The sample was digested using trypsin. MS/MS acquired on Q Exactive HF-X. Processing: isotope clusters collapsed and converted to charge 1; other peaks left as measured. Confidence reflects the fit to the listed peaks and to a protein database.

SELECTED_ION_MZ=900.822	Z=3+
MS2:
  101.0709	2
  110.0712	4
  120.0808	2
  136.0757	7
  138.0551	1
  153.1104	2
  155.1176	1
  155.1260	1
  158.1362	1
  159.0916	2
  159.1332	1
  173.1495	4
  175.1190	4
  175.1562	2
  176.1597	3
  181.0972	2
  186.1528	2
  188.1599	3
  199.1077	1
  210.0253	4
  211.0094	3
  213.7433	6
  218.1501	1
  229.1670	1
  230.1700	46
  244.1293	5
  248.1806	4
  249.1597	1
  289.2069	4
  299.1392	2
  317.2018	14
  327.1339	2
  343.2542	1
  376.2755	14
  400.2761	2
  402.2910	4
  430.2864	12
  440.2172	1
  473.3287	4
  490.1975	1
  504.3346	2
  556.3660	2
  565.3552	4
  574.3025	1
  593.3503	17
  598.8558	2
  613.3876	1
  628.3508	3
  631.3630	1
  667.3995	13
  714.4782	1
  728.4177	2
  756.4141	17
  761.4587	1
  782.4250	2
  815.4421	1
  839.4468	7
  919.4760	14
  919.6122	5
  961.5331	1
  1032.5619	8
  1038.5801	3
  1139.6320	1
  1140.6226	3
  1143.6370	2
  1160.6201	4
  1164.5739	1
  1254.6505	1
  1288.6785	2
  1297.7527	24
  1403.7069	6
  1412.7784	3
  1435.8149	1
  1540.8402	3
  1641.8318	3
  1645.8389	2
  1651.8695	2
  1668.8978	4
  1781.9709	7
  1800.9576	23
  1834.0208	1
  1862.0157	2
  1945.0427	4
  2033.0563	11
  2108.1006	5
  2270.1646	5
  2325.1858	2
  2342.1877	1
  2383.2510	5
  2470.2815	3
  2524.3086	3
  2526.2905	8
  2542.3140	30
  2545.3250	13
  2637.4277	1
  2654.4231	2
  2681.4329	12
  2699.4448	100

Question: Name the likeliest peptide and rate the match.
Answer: [TMT6plex]-SLYYYIQQDTK[TMT6plex]GDYQK[TMT6plex]
Confidence in the match: 99%

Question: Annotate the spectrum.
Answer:
tag ion: 230.1700
y7: 1297.7527
b3: 593.3503
b4: 756.4141
b5: 919.4760
b1: 317.2018
y1: 376.2755
y3: 667.3995
b2: 430.2864
b6: 1032.5619
imm. Y: 136.0757
y5: 839.4468
y11: 1781.9709
b9: 1403.7069
y13: 2108.1006
a1: 289.2069
a2: 402.2910
y12: 1945.0427
a3: 565.3552
y10: 1668.8978
b7: 1160.6201
y8: 1412.7784
y9: 1540.8402
y2: 504.3346
y6++: 598.8558
b11: 1862.0157
a4: 728.4177
b15: 2325.1858
imm. Q: 101.0709
b8: 1288.6785
y10-NH3: 1651.8695
y4: 782.4250
int(LYY): 440.2172
a11: 1834.0208
int(DTK[TMT6plex]G): 631.3630
int(YYY): 490.1975

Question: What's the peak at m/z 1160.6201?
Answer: m/z 1160.6201 is identified as b7, representing the first 7 residues (SLYYYIQ), charge 1+.

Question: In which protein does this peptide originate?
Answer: Annexin A2 (ANXA2, P07355), residues 314 to 329; it is shared, with other genes numbering 1.

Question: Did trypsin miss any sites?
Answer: 1 found, after K11.